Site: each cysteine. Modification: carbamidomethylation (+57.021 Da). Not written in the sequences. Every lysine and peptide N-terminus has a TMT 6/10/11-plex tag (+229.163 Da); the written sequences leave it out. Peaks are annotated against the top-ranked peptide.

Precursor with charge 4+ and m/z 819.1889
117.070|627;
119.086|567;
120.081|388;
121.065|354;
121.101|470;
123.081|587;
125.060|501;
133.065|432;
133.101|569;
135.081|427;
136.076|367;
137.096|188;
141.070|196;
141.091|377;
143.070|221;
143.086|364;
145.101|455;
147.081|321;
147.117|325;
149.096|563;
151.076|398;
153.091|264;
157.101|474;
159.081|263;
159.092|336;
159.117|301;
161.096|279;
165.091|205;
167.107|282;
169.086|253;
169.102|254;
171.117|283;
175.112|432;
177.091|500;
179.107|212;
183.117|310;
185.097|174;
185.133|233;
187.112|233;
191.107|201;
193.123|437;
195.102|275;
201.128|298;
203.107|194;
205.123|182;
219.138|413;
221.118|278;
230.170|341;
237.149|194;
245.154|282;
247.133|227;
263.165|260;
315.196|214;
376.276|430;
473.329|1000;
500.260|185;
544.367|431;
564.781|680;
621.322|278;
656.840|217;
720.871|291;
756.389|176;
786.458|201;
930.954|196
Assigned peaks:
y1	376.276
y2	473.329
y3	544.367
b7²⁺	500.260
b8²⁺	564.781
b9²⁺	621.322
b10²⁺	656.840
b11²⁺	720.871
b12²⁺	756.389
b15²⁺	930.954
immonium F	120.081
immonium Y	136.076
immonium W	159.092
tag ion	230.170
Possible peptides:
- DGHFALEELAQAGYEVVGLDWTVAPK (90%)
Modified residues: only the fixed ones; Share of listed intensity explained: 24%; Bond coverage: 10 of 25; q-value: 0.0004; From protein: Uroporphyrinogen decarboxylase (Urod, P70697); Order taken from the database: D1-E7, G13-E15, V16-V23

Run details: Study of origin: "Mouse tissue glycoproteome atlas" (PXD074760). The biological source of the sample is Mus musculus. Experimental condition: strain: C57BL/6N; material: small intestine; extract: glycopeptide enriched (ZIC-HILIC); sex: 5 male and 5 female mice plus pooled reference in one TMT set. Digest: trypsin. Instrument: Orbitrap Exploris 240 (fragmentation by HCD).